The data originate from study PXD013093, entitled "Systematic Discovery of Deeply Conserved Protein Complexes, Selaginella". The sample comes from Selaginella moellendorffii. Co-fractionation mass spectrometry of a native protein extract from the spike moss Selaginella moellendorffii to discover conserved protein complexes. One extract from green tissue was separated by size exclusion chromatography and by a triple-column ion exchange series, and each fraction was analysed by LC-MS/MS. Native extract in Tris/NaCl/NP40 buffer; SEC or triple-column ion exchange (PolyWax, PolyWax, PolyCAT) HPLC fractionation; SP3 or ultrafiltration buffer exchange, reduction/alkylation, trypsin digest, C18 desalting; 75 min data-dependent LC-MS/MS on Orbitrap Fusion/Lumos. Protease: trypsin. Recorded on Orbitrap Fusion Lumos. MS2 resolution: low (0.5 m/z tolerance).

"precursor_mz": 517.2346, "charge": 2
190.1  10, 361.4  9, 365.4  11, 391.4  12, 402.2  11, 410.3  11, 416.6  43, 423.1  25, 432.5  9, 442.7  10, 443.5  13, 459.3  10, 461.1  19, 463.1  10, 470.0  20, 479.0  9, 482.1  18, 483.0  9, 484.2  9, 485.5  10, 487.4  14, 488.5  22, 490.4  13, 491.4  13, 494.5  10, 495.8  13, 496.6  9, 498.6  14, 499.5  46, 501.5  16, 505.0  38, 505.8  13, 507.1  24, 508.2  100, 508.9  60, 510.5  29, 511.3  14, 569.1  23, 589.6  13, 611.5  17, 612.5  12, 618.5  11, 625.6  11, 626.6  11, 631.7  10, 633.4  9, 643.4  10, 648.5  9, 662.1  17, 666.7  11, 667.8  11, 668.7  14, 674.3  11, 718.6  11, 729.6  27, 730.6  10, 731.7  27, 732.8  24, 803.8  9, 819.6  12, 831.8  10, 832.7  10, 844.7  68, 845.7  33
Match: [+42.0106]-M[+15.9949]DPLQTDR
Conf.: medium
Measured neutral mass: 1032.455 Da
Peak assignments:
* 190.1 = b1
* 365.4 = y6++
* 391.4 = y3
* 402.2 = b3
* 508.2 = prec-H2O++
* 643.4 = b5
* 729.6 = y6
* 730.6 = y6 M+1
* 844.7 = y7
* 845.7 = y7 M+1